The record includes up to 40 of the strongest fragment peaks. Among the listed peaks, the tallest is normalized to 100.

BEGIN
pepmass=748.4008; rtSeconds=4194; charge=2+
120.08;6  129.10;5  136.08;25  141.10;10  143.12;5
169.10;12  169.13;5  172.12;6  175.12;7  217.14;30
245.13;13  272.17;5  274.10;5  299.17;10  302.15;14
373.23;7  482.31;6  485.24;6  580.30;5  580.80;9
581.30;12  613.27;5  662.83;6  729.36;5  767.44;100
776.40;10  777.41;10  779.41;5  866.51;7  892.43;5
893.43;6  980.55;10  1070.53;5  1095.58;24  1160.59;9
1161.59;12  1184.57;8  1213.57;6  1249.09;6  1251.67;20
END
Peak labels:
- y1+, 175.12
- a2+, 217.14
- b2+, 245.13
- y2+, 272.17
- b3+, 302.15
- y4+, 482.31
- b6-NH3+, 613.27
- b7+, 729.36
- y7+, 767.44
- y8+, 866.51
- y9+, 980.55
- y10+, 1095.58
- y12+, 1251.67
Best match: MIGVDNVPSTPLPR
ID confidence: confident
Modifications: none | Elemental formula: C65H110N18O20S | Calculated mass: 1494.7864 Da | Bond coverage: 9 of 13 | Measured neutral mass: 1494.787 Da | Order taken from the database: M1-I2, P8-T10, P11-L12

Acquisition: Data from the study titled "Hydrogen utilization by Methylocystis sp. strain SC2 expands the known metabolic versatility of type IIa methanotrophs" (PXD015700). Material from Methylocystis hydrogenophila was analysed. Sample conditions: strain: SC2; material: cells. Proteins were subjected to digestion with trypsin. Run on Q Exactive.